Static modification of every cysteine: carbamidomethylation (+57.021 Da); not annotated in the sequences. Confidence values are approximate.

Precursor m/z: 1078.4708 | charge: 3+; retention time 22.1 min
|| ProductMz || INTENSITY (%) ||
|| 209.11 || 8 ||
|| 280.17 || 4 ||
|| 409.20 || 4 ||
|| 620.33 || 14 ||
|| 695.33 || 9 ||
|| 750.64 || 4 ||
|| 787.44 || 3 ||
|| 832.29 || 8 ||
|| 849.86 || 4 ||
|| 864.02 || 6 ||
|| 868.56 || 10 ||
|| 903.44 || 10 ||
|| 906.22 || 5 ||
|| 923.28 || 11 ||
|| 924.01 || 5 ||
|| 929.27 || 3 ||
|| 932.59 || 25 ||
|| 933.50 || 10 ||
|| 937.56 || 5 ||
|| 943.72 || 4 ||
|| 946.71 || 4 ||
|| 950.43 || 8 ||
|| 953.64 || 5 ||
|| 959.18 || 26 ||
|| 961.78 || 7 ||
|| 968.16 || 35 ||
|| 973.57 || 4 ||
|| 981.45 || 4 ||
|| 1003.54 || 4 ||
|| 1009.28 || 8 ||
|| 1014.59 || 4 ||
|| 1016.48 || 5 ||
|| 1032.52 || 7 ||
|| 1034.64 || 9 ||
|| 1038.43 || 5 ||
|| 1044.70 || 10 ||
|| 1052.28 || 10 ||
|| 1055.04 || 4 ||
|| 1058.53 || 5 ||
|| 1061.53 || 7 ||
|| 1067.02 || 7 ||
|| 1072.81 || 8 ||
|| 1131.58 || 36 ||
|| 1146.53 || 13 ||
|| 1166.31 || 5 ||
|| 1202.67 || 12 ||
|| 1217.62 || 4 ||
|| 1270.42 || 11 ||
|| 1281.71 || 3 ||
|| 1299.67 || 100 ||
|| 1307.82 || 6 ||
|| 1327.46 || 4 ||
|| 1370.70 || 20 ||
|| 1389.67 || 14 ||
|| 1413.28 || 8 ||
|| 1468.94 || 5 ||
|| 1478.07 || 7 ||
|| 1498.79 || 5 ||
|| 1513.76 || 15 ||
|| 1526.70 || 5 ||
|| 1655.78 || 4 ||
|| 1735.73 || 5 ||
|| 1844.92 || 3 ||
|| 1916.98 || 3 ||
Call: AHAEGGGDHAGADAGDSGSDKAPAPTPTDVGSSDR (confidence 99%)
Chemical formula: C128H197N43O56
Mass error: +0.5 ppm
Matched intensity: 72%
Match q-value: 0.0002
Neutral mass: 3232.391 Da
Annotated peaks: {"b2": 209.11, "b3": 280.17, "b4": 409.20, "y6": 620.33, "b8": 695.33, "b9": 832.29, "b20++": 868.56, "b10": 903.44, "y19++": 923.28, "b21++": 932.59, "y9": 933.50, "b22-H2O++": 959.18, "b22++": 968.16, "y10": 1034.64, "y22++": 1044.70, "b24++": 1052.28, "y11": 1131.58, "b13": 1146.53, "y25++": 1166.31, "y12": 1202.67, "b14": 1217.62, "y27++": 1270.42, "y13-H2O": 1281.71, "y13": 1299.67, "b29++": 1307.82, "y14": 1370.70, "b16": 1389.67, "y31++": 1413.28, "y15": 1498.79, "b20": 1735.73, "y19": 1844.92}

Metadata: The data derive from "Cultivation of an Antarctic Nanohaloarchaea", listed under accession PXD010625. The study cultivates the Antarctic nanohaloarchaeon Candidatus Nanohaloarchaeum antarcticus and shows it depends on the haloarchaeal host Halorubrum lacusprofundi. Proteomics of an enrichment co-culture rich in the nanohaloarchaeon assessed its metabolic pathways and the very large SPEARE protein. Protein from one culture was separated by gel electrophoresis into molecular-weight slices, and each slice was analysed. Peptides were produced with trypsin as the protease. The mass spectrometer was Orbitrap Fusion Lumos. The fragment scans are low resolution (about ±0.5 m/z).